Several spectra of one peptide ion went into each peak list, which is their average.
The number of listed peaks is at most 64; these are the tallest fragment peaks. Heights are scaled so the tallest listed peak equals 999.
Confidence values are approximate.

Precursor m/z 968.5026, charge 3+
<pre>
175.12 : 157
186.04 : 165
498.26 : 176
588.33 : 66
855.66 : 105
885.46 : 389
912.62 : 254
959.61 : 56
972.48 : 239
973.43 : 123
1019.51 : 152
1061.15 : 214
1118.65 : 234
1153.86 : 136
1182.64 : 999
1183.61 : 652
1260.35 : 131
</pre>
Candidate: GVVELVADHVVC[Carbamidomethyl]EEGKPLSPEAAQTLR [90%]
Modifications: carbamidomethylation on C12 | Calculated monoisotopic mass: 2902.4859 Da | Explained intensity: 86% | Order not shown by the fragments: G1-E4, A7-D8, H9-V10, V11-K16, P17-L18, P20-A22, A23-L26
Peak identities: {"y1": 175.12, "b5": 498.26, "y5": 588.33, "y8": 885.46, "y9": 972.48, "y9 iso1": 973.43, "b10": 1019.51, "y19^2": 1061.15, "b11 or y20^2": 1118.65, "y21^2": 1153.86, "y11": 1182.64, "y11 iso1": 1183.61, "y23^2": 1260.35}

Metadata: Sample organism: Zea mays. Fragmentation by HCD. Fragment tolerance: 0.5 m/z.